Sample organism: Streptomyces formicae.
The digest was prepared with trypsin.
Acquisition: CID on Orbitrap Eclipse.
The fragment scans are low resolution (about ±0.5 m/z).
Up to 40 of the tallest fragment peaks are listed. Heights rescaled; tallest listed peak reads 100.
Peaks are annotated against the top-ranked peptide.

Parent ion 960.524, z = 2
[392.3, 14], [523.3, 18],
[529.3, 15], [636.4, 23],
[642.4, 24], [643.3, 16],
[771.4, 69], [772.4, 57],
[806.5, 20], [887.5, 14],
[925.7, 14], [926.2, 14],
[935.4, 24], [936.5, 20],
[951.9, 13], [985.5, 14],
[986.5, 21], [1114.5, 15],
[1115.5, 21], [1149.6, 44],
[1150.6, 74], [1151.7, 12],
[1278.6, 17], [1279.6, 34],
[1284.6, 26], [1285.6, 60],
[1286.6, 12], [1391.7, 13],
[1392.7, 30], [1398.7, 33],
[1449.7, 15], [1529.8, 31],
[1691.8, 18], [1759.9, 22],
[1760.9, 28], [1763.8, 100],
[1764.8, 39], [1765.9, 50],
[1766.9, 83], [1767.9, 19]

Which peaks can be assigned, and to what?
* 529.3 = y5
* 642.4 = y6 +I
* 771.4 = y7 +E
* 985.5 = y9 +VD
* 1114.5 = y10 +E
* 1284.6 = y12 +GL
* 392.3 = b1 +[+304.2071]-S
* 523.3 = b2 +M
* 636.4 = b3 +L
* 806.5 = b5 +GL
* 935.4 = b6 +E
* 1149.6 = b8 +VD
* 1278.6 = b9 +E
* 1391.7 = b10 +I

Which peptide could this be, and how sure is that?
[+304.2071]-SMLGLEVDEIGPSLR [99%]

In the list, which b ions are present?
b1, b2, b3, b5, b6, b8, b9 and b10.

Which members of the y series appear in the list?
y5, y6, y7, y9, y10 and y12.